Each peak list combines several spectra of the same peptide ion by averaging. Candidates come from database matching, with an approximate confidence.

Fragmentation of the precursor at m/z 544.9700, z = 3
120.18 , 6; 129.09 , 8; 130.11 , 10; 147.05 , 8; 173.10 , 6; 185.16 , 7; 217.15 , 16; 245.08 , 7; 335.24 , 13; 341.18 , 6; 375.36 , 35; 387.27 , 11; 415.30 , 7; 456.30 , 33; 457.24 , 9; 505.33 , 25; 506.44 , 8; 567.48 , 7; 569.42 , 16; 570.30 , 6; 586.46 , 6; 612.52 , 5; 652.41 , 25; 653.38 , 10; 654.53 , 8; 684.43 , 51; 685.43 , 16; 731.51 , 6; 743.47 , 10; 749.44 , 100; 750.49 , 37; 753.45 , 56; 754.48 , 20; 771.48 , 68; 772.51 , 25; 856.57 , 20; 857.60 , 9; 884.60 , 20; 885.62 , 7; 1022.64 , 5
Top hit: RALDLDSLPFGLSTK
P(correct): 99%
Competing matches: none in contention
Modifications: none
Elemental formula: C73H121N19O23
Matched intensity: 87%
Bond coverage: 10 of 14
Stretches of unproven order: R1-L3, G11-L12, S13-T14
Peak assignments:
120.18 , 6 "imm. F"; 129.09 , 8 "?"; 130.11 , 10 "y1-NH3"; 147.05 , 8 "y1"; 173.10 , 6 "?"; 185.16 , 7 "?"; 217.15 , 16 "?"; 245.08 , 7 "?"; 335.24 , 13 "y3"; 341.18 , 6 "b3"; 375.36 , 35 "y7^2+"; 387.27 , 11 "?"; 415.30 , 7 "?"; 456.30 , 33 "b4"; 457.24 , 9 "b4 isotope"; 505.33 , 25 "y5"; 506.44 , 8 "y5 isotope"; 567.48 , 7 "?"; 569.42 , 16 "b5"; 570.30 , 6 "b5 isotope"; 586.46 , 6 "?"; 612.52 , 5 "?"; 652.41 , 25 "y6"; 653.38 , 10 "y6 isotope"; 654.53 , 8 "?"; 684.43 , 51 "b6"; 685.43 , 16 "b6 isotope"; 731.51 , 6 "y7-H2O"; 743.47 , 10 "a7 or b14^2+"; 749.44 , 100 "y7"; 750.49 , 37 "y7 isotope"; 753.45 , 56 "b7-H2O"; 754.48 , 20 "b7-H2O isotope"; 771.48 , 68 "b7"; 772.51 , 25 "b7 isotope"; 856.57 , 20 "a8"; 857.60 , 9 "?"; 884.60 , 20 "b8"; 885.62 , 7 "b8 isotope"; 1022.64 , 5 "?"

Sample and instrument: Sample source (organism): Zea mays. Fragmentation type: HCD. Fragment m/z values are accurate only to about 0.5.